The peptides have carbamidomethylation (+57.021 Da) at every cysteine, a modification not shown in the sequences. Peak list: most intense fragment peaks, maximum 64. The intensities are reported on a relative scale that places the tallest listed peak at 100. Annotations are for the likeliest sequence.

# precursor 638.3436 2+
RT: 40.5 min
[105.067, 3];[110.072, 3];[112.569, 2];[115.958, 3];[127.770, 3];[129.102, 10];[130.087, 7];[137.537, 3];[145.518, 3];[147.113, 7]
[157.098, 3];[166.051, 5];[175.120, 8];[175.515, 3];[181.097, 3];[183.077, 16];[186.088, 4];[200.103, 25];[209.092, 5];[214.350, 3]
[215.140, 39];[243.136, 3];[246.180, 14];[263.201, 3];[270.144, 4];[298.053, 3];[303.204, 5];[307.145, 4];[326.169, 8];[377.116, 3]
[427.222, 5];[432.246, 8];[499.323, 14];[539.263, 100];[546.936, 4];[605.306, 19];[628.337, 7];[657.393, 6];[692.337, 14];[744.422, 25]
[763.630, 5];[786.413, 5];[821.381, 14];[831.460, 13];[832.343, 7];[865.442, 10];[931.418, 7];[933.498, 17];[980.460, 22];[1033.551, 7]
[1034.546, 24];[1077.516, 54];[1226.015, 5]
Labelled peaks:
129.102 → y1-H2O
130.087 → y1-NH3
147.113 → y1
215.140 → a2
243.136 → b2
246.180 → y2
303.204 → y3
326.169 → b3-H2O
427.222 → b4-H2O
499.323 → y5
657.393 → y7
744.422 → y8
831.460 → y9
1033.551 → y11
Rank 1: EITTSSGTPVGVK - secure, 99%
Chemical formula: C54H94N14O21 | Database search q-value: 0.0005 | Observed mass: 1274.673 Da | Residues the ladder does not order: E1-I2, G7-T8, P9-V10

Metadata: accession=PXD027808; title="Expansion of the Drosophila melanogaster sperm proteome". The biological material was derived from Drosophila melanogaster. The digesting enzyme was trypsin. For these measurements the instrument was Q Exactive.